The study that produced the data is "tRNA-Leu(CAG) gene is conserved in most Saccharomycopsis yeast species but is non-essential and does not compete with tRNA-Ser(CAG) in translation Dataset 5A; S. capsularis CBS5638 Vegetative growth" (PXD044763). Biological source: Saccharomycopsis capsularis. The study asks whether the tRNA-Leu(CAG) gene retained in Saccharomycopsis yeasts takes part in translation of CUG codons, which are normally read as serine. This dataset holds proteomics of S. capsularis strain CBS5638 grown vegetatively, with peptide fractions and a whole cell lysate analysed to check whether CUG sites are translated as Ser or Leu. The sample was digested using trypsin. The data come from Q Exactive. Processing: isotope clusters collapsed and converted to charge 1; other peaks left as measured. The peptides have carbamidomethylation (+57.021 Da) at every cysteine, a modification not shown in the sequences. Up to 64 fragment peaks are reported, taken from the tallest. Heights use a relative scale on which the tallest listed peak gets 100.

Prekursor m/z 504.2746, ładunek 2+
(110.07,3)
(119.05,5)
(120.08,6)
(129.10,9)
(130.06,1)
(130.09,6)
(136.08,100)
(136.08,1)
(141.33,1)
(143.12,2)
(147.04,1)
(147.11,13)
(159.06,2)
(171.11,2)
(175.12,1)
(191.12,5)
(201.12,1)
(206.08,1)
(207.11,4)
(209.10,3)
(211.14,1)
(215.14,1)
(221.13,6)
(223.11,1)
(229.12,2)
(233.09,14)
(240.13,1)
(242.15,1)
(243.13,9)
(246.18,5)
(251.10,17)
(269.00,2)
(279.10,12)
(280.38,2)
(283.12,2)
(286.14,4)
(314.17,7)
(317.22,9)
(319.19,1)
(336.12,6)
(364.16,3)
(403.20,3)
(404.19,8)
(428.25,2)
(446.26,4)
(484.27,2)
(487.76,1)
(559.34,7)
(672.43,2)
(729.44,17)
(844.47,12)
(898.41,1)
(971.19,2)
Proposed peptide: YDGLLEAVK (firm)
Elemental formula: C46H74N10O15; Theoretical neutral mass: 1006.5335 Da; Cleavages seen: 8 of 8; Neutral mass: 1006.535 Da; Order taken from the database: none
Explained peaks: y1-H2O 129.10; y1-NH3 130.09; immonium Y 136.08; internal GL-CO 143.12; y1 147.11; internal GL 171.11; internal LE-CO 215.14; internal LE 243.13; y2 246.18; a2 251.10; b2 279.10; internal DGL 286.14; internal LEA 314.17; y3 317.22; b3 336.12; y4-H2O 428.25; y4 446.26; y5 559.34; y6 672.43; y7 729.44; y8 844.47